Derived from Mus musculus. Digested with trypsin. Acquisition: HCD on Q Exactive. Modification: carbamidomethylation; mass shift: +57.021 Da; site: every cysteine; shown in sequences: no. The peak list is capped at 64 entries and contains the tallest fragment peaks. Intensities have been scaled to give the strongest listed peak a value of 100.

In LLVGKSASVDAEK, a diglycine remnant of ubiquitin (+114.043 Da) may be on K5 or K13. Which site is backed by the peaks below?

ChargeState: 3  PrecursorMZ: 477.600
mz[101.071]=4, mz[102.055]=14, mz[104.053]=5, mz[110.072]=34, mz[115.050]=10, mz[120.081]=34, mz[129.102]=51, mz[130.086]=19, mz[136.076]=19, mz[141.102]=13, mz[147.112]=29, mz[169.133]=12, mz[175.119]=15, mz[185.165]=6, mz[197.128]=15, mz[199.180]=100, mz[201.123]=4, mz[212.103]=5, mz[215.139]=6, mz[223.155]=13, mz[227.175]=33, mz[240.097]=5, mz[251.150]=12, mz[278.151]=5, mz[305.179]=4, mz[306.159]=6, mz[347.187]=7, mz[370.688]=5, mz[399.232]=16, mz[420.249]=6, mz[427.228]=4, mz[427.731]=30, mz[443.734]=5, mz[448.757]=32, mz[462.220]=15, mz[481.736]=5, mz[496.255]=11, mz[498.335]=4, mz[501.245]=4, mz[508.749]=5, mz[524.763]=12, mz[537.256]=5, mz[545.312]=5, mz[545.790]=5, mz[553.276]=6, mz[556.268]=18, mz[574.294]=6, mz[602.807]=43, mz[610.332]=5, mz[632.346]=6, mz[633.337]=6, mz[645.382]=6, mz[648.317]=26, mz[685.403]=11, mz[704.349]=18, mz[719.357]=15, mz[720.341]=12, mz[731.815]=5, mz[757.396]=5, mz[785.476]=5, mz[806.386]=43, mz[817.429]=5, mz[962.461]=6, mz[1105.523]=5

The modified residue is K5: LLVGK[+114.0429]SASVDAEK. K5 fits y1 at 147.112, y6 at 648.317 and y8 at 806.386; the alternative, K13, fails to.

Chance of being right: 99%
Fragment ions:
102.055	imm. E
129.102	y1-H2O
130.086	y1-NH3
147.112	y1
199.180	a2
227.175	b2
347.187	y3
399.232	int VGK[+114.0429]
462.220	y4
524.763	y9^2
553.276	y10^2
602.807	y11^2
648.317	y6
719.357	y7
806.386	y8